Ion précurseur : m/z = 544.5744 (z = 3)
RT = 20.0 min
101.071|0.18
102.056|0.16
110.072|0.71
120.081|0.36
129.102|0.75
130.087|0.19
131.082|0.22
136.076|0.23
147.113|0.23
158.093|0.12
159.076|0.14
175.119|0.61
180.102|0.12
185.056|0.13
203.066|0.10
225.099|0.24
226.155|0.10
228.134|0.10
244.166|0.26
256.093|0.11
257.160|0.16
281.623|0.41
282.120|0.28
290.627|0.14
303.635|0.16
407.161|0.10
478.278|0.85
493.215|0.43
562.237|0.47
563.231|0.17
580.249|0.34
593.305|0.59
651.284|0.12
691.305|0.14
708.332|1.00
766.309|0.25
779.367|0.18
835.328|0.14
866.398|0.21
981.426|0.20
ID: HSGPNSADSAN[Deamidated]DGFVR (0.99)
Modifications: deamidation on N11 | Chemical formula: C66H98N22O27 | Share of listed intensity explained: 75% | Cleavages seen: 11 of 15 | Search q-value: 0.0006 | Protein match: Heterogeneous nuclear ribonucleoprotein F (HNRNPF, P52597) | Position in protein: 99-114 | Precursor neutral mass: 1630.701 Da | Order taken from the database: H1-S2, P4-N5, G13-V15
Fragment matches:
mz,ion
175.119,y1
478.278,y4
593.305,y5
708.332,y6
779.367,y7
866.398,y8
981.426,y9
225.099,b2
282.120,b3
493.215,b5
580.249,b6
290.627,b6++
651.284,b7
766.309,b8
158.093,y1-NH3
257.160,y2-NH3
691.305,y6-NH3
562.237,b6-H2O
281.623,b6-H2O++
835.328,b9-H2O
131.082,internal SA-CO
159.076,internal SA
185.056,internal DS-H2O
203.066,internal DS
110.072,immonium H
120.081,immonium F

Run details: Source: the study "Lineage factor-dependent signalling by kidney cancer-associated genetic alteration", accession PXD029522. Sample: Homo sapiens. Experimental condition: material: cells; health: clear cell renal cell carcinoma; treatment: anti-PAX8 pull-down. Proteolysis was carried out with trypsin. Instrument = Q Exactive; fragmentation = HCD.